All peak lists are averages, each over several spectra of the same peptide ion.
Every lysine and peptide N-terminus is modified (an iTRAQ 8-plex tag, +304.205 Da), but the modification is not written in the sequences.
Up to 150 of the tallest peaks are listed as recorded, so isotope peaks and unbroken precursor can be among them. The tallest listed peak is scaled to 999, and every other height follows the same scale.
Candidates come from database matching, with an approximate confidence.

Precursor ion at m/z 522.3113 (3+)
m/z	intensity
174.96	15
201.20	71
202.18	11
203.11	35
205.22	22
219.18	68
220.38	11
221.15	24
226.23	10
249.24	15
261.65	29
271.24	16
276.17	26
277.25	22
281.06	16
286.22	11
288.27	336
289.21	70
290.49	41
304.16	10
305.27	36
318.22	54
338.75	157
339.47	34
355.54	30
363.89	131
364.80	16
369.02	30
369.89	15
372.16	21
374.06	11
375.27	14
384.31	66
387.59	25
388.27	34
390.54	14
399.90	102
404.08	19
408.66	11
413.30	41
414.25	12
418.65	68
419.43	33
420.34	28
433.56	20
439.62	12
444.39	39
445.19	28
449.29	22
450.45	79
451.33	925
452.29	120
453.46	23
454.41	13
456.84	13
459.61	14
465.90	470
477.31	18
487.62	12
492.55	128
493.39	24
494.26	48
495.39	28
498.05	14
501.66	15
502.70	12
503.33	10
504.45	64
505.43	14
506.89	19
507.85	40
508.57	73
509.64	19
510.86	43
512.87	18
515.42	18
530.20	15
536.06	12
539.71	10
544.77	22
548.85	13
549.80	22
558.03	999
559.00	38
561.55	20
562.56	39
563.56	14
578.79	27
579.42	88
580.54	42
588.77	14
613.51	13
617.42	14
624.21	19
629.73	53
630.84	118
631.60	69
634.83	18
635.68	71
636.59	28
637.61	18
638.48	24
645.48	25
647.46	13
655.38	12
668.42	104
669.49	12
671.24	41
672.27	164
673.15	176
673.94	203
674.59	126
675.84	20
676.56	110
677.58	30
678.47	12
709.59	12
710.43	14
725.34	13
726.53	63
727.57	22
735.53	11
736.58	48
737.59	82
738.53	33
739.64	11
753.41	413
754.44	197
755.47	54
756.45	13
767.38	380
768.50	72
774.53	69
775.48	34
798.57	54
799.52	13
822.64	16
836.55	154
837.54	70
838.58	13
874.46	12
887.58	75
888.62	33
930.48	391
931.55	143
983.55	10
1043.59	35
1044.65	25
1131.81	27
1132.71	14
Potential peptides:
1. DTFVYLAK (almost certain)
Formula: C60[13C]14H117N15[15N]2O19; Calculated monoisotopic mass: 1563.9122 Da; Matched intensity: 39%; Bond coverage: 5 of 7; Source protein: 14-3-3-like protein GF14 mu (GRF9, Q96299); Residues: 8-15; Taxon: Arabidopsis thaliana; Stretches of unproven order: D1-F3
Assigned peaks: [(399.90, "y4(2+)"), (449.29, "y5(2+)"), (451.33, "y1"), (452.29, "y1+i"), (465.90, "b5(2+)"), (558.03, "b7(2+)"), (668.42, "b3"), (669.49, "b3+i"), (767.38, "b4"), (768.50, "b4+i"), (798.57, "y4"), (799.52, "y4+i"), (930.48, "b5"), (931.55, "b5+i"), (1043.59, "b6")]

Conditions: The material is from Arabidopsis thaliana. Precursors were fragmented using CID. Fragments were measured at unit resolution, so match them within 0.5 m/z.